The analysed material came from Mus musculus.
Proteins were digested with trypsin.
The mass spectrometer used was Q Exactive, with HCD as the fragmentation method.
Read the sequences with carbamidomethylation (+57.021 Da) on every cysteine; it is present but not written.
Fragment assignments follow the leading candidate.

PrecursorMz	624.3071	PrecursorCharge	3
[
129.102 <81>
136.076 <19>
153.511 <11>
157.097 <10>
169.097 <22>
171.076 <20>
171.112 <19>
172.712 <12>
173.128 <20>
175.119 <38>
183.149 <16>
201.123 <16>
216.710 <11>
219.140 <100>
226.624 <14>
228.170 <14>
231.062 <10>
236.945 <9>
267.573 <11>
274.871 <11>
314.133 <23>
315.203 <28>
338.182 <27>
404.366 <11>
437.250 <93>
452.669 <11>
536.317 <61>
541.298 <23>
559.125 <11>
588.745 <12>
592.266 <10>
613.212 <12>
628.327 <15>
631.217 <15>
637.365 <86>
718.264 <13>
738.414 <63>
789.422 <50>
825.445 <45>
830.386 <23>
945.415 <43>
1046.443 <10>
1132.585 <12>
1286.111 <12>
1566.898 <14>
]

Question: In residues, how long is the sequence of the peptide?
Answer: The peptide has 17 residues.

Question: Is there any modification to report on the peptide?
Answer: The answer is no.

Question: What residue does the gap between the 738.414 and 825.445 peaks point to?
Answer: The difference is 87.031, which corresponds to serine (S), residue mass 87.032.

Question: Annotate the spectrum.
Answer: 175.119 = y(1)+; 338.182 = y(2)+; 437.250 = y(3)+; 536.317 = y(4)+; 637.365 = y(5)+; 738.414 = y(6)+; 825.445 = y(7)+; 228.170 = b(2)+; 315.203 = b(3)+; 541.298 = b(5)+; 628.327 = b(6)+; 830.386 = b(8)+; 945.415 = b(9)+; 173.128 = internal-TV-CO; 201.123 = internal-TV; 231.062 = internal-DD; 314.133 = internal-SPE; 631.217 = internal-PESSDD; 136.076 = immonium Y

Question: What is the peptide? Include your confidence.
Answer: KVSPESSDDTSTTVVYR [0.99]

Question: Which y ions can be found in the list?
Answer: y1, y2, y3, y4, y5, y6 and y7.